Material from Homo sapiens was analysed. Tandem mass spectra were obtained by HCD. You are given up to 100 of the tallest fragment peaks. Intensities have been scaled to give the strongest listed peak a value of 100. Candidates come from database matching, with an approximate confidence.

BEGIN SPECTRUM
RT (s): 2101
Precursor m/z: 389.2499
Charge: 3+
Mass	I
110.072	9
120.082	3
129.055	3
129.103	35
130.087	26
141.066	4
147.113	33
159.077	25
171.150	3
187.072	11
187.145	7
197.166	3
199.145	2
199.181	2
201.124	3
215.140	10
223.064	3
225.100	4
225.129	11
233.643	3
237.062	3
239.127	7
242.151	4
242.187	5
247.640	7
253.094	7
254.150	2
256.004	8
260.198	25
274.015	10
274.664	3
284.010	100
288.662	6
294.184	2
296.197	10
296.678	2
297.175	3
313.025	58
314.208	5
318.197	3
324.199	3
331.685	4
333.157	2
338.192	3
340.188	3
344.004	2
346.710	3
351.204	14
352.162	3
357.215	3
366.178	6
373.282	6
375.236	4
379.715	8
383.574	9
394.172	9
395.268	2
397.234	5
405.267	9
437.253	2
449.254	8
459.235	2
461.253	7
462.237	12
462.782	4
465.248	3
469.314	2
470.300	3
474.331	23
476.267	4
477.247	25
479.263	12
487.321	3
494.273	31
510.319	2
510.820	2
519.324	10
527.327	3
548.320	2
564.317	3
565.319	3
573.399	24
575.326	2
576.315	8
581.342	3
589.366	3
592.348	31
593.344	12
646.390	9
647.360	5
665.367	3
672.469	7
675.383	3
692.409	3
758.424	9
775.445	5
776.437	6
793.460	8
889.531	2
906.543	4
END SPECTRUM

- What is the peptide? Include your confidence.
  KLDHVVTIIK, probability 0.99

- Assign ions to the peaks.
  110.072 = H immonium, 129.103 = y(1)-H2O, 130.087 = y(1)-NH3, 147.113 = y(1), 187.145 = y(3) 2+, 239.127 = b(4)-NH3 2+, 242.187 = b(2), 247.640 = b(4) 2+, 260.198 = y(2), 288.662 = b(5)-NH3 2+, 296.197 = int VTI-H2O, 297.175 = b(5) 2+, 314.208 = int VTI, 340.188 = b(3)-NH3, 346.710 = b(6) 2+, 352.162 = int DHV, 357.215 = b(3), 366.178 = int LDH, 373.282 = y(3), 383.574 = prec-NH3 3+, 397.234 = b(7) 2+, 405.267 = y(7) 2+, 437.253 = int HVVT, 462.782 = y(8) 2+, 465.248 = int LDHV, 474.331 = y(4), 476.267 = b(4)-H2O, 477.247 = b(4)-NH3, 494.273 = b(4), 510.319 = b(9) 2+, 510.820 = b(9) 2+ 13C, 519.324 = y(9) 2+, 573.399 = y(5), 576.315 = b(5)-NH3, 593.344 = b(5), 672.469 = y(6), 675.383 = b(6)-NH3, 692.409 = b(6), 775.445 = b(7)-H2O, 776.437 = b(7)-NH3, 793.460 = b(7), 906.543 = b(8)

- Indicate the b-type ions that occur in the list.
  b2, b3, b4, b5, b6, b7, b8 and b9.

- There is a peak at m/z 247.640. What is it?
  m/z 247.640: b(4) 2+, the first 4 residues (KLDH), charge 2+.

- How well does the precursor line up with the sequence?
  Compared with the calculated m/z (389.2483), the error amounts to +4.1 ppm.